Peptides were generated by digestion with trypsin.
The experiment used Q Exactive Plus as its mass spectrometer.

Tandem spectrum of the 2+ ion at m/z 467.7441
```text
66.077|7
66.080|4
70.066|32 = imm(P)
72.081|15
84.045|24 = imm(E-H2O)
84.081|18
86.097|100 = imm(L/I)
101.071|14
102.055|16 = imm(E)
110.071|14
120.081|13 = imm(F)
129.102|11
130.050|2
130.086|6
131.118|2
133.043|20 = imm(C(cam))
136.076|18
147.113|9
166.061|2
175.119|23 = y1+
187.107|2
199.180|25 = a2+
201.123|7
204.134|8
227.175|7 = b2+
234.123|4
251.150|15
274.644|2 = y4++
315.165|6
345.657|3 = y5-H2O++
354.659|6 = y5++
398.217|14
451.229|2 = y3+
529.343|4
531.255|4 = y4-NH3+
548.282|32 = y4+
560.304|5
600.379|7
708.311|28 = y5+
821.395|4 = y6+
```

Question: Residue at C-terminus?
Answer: Arginine, i.e. R.

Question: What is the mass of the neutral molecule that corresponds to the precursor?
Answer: 933.474 Da [(m/z − 1.00728) × 2].

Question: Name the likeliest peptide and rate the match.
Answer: LLC(cam)PFER (99%)

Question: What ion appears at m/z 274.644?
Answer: Peak at m/z 274.644, assigned y4++: the last 4 residues (PFER), charge 2+.

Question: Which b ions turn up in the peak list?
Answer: b2.

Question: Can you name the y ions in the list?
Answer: y1, y3, y4, y5 and y6.

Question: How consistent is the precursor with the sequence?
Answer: The error is -0.6 ppm relative to the theoretical m/z of 467.7444.